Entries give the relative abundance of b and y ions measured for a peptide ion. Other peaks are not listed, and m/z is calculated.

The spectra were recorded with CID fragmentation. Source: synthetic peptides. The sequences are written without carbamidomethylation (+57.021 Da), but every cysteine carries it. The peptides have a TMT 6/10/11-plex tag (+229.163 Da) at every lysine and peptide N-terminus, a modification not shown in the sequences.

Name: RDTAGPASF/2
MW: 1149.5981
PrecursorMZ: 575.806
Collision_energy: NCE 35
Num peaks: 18
166.086 20 y1
253.118 130 y2
337.195 10 b4++
365.706 110 b5++
386.271 140 b1
414.232 170 b6++
421.208 140 y4
449.751 729 b7++
478.230 210 y5
493.267 999 b8++
501.298 430 b2
549.267 80 y6
602.346 40 b3
650.314 170 y7
673.383 110 b4
730.405 170 b5
898.494 150 b7
985.526 20 b8

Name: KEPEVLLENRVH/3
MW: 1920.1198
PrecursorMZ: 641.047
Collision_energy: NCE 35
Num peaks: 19
358.739 764 b2++
471.787 705 b4++
521.321 588 b5++
525.289 411 y4
577.863 940 b6++
587.428 59 b1
603.336 118 y10++
634.405 118 b7++
654.332 118 y5
698.926 588 b8++
716.471 118 b2
755.948 176 b9++
767.416 294 y6
813.523 118 b3
833.998 294 b10++
880.500 176 y7
883.532 999 b11++
979.568 118 y8
1205.664 235 y10

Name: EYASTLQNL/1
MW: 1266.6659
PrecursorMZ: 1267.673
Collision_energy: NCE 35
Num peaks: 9
359.213 40 b1
522.276 240 b2
593.313 370 b3
680.345 300 b4
781.393 519 b5
894.477 659 b6
909.468 40 y8
1022.536 999 b7
1136.578 679 b8

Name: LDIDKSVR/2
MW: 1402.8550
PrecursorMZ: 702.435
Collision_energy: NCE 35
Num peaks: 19
274.187 10 y2
343.254 90 b1
359.742 220 y4++
361.219 30 y3
458.281 420 b2
473.798 320 y6++
522.329 30 b5++
531.311 60 y7++
565.845 40 b6++
571.365 40 b3
615.379 170 b7++
686.392 999 b4
718.477 969 y4
833.504 50 y5
946.588 350 y6
1043.650 30 b5
1061.615 130 y7
1130.682 30 b6
1229.751 130 b7

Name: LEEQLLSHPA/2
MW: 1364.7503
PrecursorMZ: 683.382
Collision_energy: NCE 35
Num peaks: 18
324.167 50 y3
343.254 20 b1
411.199 50 y4
472.297 50 b2
512.259 50 y9++
524.283 40 y5
590.332 480 b8++
601.339 80 b3
637.367 40 y6
638.859 150 b9++
729.398 260 b4
765.425 20 y7
842.482 380 b5
894.468 30 y8
955.566 739 b6
1023.511 60 y9
1042.598 999 b7
1179.657 260 b8

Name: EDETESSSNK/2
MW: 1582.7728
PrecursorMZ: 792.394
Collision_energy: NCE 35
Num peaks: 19
359.213 220 b1
376.276 200 y1
474.240 999 b2
490.319 110 y2
491.256 50 y7++
577.351 180 y3
603.282 430 b3
664.383 220 y4
704.330 220 b4
751.415 709 y5
833.373 480 b5
880.457 220 y6
920.405 180 b6
981.505 440 y7
1007.437 70 b7
1094.469 90 b8
1110.548 679 y8
1208.512 190 b9
1225.575 290 y9

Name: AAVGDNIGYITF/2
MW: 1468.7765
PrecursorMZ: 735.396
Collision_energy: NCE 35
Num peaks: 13
267.134 375 y2
372.244 42 b2
380.218 208 y3
471.313 83 b3
543.281 83 y4
600.303 125 y5
713.387 167 y6
757.404 83 b6
870.488 291 b7
927.510 291 b8
999.478 42 y9
1090.573 916 b9
1203.657 999 b10

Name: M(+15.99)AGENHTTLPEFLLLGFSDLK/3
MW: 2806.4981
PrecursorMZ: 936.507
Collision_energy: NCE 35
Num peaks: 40
376.276 300 y1
377.206 100 b1
489.360 233 y2
504.800 33 y7++
505.264 33 b3
544.256 67 b8++
561.342 67 y8++
600.798 100 b9++
604.387 133 y3
617.884 133 y9++
634.307 33 b4
649.324 33 b10++
691.419 233 y4
713.845 67 b11++
748.350 67 b5
755.940 67 y11++
787.380 333 b12++
804.466 200 y12++
838.487 333 y5
843.922 599 b13++
861.008 67 y13++
885.409 166 b6
895.509 932 y6
900.464 999 b14++
911.532 100 y14++
957.006 400 b15++
962.056 67 y15++
985.516 366 b16++
986.456 133 b7
1008.593 200 y7
1059.051 200 b17++
1087.504 67 b8
1102.567 133 b18++
1121.677 100 y8
1152.128 33 y18++
1160.080 100 b19++
1200.588 266 b9
1216.622 166 b20++
1234.761 100 y9
1607.925 67 y12

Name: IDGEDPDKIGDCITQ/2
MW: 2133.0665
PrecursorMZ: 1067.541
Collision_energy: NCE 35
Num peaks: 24
343.254 20 b1
458.281 260 b2
515.303 20 b3
644.345 60 b4
664.859 40 b8++
721.401 80 b9++
749.911 10 b10++
759.372 999 b5
806.371 40 y7
807.425 529 b11++
856.425 30 b6
887.440 110 b12++
943.982 180 b13++
971.452 310 b7
994.506 200 b14++
1163.629 380 y8
1328.710 30 b8
1375.709 789 y10
1441.794 50 b9
1490.736 40 y11
1613.842 40 b11
1676.800 270 y13
1791.827 40 y14
1886.957 10 b13

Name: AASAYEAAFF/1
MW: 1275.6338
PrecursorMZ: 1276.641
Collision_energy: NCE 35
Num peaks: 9
372.244 70 b2
459.276 160 b3
530.314 290 b4
693.377 300 b5
818.372 10 y7
822.419 649 b6
893.457 679 b7
964.494 999 b8
1111.562 280 b9

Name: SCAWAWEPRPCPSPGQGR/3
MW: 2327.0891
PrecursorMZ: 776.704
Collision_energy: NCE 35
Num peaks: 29
317.202 10 b1
477.233 20 b2
478.224 20 y9++
514.273 20 y5
548.270 40 b3
601.305 10 y6
604.801 999 y11++
669.323 30 y12++
687.335 50 b9++
698.358 70 y7
734.349 90 b4
735.861 50 b10++
762.362 80 y13++
797.881 40 y14++
805.386 90 b5
815.876 30 b11++
864.403 20 b12++
890.920 50 y15++
907.919 90 b13++
926.439 50 y16++
955.441 140 y9
956.445 70 b14++
984.956 30 b15++
991.466 60 b6
1006.454 40 y17++
1048.985 30 b16++
1077.496 110 b17++
1120.508 260 b7
1208.595 10 y11